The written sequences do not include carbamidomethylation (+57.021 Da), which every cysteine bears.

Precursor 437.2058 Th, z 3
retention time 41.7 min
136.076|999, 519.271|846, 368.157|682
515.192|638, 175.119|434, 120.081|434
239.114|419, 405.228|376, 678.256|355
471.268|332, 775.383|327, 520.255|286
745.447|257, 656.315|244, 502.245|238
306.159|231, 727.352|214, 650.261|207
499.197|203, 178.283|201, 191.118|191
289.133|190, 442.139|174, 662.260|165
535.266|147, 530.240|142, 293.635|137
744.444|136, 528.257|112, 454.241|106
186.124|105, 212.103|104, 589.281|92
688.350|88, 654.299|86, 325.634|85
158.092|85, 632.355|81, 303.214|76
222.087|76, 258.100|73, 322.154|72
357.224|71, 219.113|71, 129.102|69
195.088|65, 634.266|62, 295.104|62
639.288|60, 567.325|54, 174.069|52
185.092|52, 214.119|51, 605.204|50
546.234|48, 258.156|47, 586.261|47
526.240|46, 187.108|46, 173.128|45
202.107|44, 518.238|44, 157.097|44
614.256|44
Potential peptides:
  THEM(ox)YLNVMR	99%
PTMs: oxidation on M4
Mass error: +0.1 ppm
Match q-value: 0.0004
From protein: Phosphatidylinositol 3-kinase catalytic subunit type 3 (PIK3C3, Q8NEB9)
Residues whose order the peaks leave open: T1-H2
Ion assignments:
136.076 → imm(Y)
158.092 → y_1-NH3
175.119 → y_1
186.124 → int NV-CO
214.119 → int NV
239.114 → b_2
258.100 → b_4++
289.133 → y_2-NH3
306.159 → y_2
368.157 → b_3
405.228 → y_3
502.245 → y_4-NH3
515.192 → b_4
519.271 → y_4
614.256 → b_5-CH4SO
632.355 → y_5
650.261 → a_5
678.256 → b_5

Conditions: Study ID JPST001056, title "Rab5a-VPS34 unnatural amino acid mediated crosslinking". The sample was sourced from Homo sapiens. Recorded for this sample: material: SDS-PAGE gel band of crosslinked product (~126 kDa); treatment: crosslinking with Rab5a(Q79L)-GTP carrying BrCO6K at position 84; crosslinking partner: VPS34 complex II. Protease: trypsin. The experiment used Orbitrap Fusion Lumos as its mass spectrometer.